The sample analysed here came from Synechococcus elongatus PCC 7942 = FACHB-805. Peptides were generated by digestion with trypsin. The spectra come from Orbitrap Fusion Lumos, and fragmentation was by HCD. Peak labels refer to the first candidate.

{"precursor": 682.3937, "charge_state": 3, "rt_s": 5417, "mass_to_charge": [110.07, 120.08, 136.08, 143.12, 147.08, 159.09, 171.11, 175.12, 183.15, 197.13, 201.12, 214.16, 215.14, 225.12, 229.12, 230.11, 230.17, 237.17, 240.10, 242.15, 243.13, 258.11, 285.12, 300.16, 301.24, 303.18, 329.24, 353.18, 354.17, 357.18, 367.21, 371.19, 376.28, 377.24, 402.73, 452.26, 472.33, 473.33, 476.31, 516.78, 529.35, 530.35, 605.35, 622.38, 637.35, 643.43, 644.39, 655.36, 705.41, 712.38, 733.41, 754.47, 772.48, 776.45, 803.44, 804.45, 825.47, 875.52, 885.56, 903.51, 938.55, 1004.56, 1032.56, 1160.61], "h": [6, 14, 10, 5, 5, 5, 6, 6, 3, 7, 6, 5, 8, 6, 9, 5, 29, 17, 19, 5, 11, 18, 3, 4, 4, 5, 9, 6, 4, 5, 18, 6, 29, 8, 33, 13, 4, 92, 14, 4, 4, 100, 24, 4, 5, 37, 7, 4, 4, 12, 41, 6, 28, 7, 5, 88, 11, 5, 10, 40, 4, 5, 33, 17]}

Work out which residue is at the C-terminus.
Lysine (K)

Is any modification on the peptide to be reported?
Yes, a TMT 6/10/11-plex tag on the N-terminus and a TMT 6/10/11-plex tag on K14.

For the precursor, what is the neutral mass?
M = (m/z − 1.00728) × 3 = 2044.159 Da.

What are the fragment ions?
y(1) +K[TMT6plex] = 376.28; y(2) +P = 473.33; y(2)^2 = 237.17; y(3) +G = 530.35; y(4) +L = 643.43; y(5) +E = 772.48; y(6) +L = 885.56; b(1) +[TMT6plex]-F = 377.24; b(2) +V = 476.31; b(3) +E = 605.35; b(4) +Q = 733.41; b(5) +A = 804.45; b(6) +V = 903.51; b(7) +E = 1032.56; b(8) +Q = 1160.61; y(5)-H2O = 754.47; a(4) = 705.41; a(5) = 776.45; a(6) = 875.52; a(7) = 1004.56; AV-CO internal = 143.12; AV internal = 171.11; VE-CO internal = 201.12; QL-CO internal = 214.16; LE-CO internal = 215.14; LE-H2O internal = 225.12; VE internal = 229.12; EQ-CO internal = 230.11; EQ-H2O internal = 240.10; QL internal = 242.15; LE internal = 243.13; EQ internal = 258.11; AVE internal = 300.16; EQL-H2O internal = 353.18; VEQ internal = 357.18; EQL internal = 371.19; imm. F = 120.08; whole tag = 230.17

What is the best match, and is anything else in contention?
- [TMT6plex]-FVEQAVEQLELGPK[TMT6plex] (99%)

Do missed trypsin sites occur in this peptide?
None present.